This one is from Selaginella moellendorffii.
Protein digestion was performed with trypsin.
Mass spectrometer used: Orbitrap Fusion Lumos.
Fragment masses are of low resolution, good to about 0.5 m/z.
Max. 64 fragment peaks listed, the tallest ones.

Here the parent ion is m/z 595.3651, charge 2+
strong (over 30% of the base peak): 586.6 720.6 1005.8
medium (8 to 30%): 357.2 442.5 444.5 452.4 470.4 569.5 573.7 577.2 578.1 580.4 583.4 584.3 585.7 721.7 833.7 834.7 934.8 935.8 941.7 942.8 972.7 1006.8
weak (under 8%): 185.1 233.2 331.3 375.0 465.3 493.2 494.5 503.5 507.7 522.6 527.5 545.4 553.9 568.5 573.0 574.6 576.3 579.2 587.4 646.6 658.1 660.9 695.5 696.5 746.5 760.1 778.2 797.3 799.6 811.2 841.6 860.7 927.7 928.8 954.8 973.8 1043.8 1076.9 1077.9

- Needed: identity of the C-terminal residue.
  It is lysine (K).

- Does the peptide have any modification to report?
  No, none.

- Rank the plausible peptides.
  - IAATIFELIAK [0.99]

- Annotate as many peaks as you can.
  331.3 y3
442.5 a5
444.5 y4
452.4 b5-H2O
470.4 b5
503.5 y9++
573.7 y5
586.6 p-H2O++
720.6 y6
721.7 y6 iso1
746.5 b7
833.7 y7
834.7 y7 iso1
841.6 b8-H2O
934.8 y8
935.8 y8 iso1
954.8 b9-H2O
972.7 b9
973.8 b9 iso1
1005.8 y9
1006.8 y9 iso1
1043.8 b10
1076.9 y10
1077.9 y10 iso1